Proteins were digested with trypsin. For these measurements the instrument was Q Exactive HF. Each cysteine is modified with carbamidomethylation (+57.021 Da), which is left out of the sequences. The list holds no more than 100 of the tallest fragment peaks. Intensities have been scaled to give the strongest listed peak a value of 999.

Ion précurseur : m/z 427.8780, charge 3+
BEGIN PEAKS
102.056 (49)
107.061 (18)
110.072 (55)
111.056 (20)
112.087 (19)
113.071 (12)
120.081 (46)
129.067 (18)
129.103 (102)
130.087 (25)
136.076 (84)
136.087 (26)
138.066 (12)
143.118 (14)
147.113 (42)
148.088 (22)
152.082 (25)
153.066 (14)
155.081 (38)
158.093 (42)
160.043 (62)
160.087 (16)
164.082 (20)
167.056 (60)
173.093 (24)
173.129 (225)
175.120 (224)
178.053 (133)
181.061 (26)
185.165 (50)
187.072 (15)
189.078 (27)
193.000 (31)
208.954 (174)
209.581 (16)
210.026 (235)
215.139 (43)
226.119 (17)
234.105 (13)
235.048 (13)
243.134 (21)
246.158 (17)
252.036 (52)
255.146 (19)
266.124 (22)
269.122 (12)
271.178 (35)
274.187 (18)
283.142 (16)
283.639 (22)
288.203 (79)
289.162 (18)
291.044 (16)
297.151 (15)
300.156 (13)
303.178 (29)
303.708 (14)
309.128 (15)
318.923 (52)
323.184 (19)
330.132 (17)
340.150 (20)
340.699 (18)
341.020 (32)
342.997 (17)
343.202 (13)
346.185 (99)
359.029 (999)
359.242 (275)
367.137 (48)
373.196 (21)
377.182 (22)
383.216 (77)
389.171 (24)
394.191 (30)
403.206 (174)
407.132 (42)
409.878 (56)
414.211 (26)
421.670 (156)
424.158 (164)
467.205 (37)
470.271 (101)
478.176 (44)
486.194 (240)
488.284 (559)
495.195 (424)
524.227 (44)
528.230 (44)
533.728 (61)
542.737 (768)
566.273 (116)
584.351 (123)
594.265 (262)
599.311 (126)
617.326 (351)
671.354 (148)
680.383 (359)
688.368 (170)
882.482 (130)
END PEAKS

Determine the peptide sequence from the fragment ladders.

The 3+ precursor at m/z 427.8780 corresponds to a neutral mass of 1280.612 Da.

y series, read from the C-terminus, starting from water plus a proton (19.018):
y1 175.120: +156.102 = R
y2 288.203: +113.083 = L/I
y3 359.242: +71.039 = A
y4 488.284: +129.042 = E
y5 617.326: +129.042 = E
y6 688.368: +71.042 = A
Last y -> MH+ (whole peptide): 593.25 = a gap (residues unknown)

b-ion series, N-terminus onward, starting at 1.007 (a proton):
b ion 367.137: +366.130 = a gap (residues unknown)
b ion 424.158: +57.021 = G
b ion 495.195: +71.037 = A
b ion 594.265: +99.070 = V

So far the sequence reads <gap 366.130>GAVAEEALR, with masses in place of the unread parts. Read L as L or I.

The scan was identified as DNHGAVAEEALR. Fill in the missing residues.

Gap 366.130 -> DNH (366.129)
Calculated mass 1280.611 Da; observed 1280.612 Da.

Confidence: confident
Labelled peaks: 175.120 = y1; 288.203 = y2; 359.242 = y3; 488.284 = y4; 617.326 = y5; 688.368 = y6; 367.137 = b3; 424.158 = b4; 495.195 = b5; 594.265 = b6; 158.093 = y1-NH3; 271.178 = y2-NH3; 470.271 = y4-H2O; 599.311 = y5-H2O; 407.132 = b4-NH3; 566.273 = a6; 266.124 = HGA internal; 300.156 = VAE internal; 330.132 = AEE internal; 102.056 = E immonium; 110.072 = H immonium; 112.087 = R-NH3 immonium